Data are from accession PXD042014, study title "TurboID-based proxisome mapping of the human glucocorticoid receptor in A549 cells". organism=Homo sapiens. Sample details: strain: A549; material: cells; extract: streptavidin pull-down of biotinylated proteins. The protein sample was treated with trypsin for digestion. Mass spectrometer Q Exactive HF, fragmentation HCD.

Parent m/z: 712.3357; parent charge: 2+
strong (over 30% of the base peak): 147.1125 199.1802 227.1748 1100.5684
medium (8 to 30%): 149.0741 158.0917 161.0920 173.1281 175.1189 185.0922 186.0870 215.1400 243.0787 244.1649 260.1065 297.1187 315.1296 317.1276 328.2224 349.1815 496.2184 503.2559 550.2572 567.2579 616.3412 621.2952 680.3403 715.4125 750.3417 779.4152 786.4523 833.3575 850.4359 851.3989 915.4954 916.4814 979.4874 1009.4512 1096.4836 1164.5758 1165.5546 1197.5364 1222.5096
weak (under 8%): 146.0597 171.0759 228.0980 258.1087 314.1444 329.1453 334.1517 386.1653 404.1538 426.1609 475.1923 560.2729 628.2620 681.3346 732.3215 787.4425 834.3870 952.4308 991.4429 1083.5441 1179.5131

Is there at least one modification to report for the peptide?
Yes. What should be reported: oxidation on M10.

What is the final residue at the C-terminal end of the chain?
Residue: arginine (R).

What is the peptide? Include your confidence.
MQGQEAVLAM[Oxidation]SSR
Confidence: near certain, 99%

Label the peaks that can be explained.
y1-NH3 at 158.0917; y1 at 175.1189; b2-NH3 at 243.0787; b2 at 260.1065; int(GQE-H2O) at 297.1187; int(QGQ) at 314.1444; int(GQE) at 315.1296; b3 at 317.1276; int(QEA) at 329.1453; y3 at 349.1815; int(GQEA) at 386.1653; y4 at 496.2184; y5-CH4SO at 503.2559; y5 at 567.2579; y6-CH4SO at 616.3412; y6 at 680.3403; y7-CH4SO at 715.4125; y7 at 779.4152; y8-CH4SO at 786.4523; y9-CH4SO at 915.4954; y9 at 979.4874; y11-CH4SO at 1100.5684; y11 at 1164.5758

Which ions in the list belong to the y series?
y1, y3, y4, y5, y6, y7, y9 and y11.

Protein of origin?
Splicing factor 3B subunit 3 (SF3B3, Q15393), residues 706 to 718.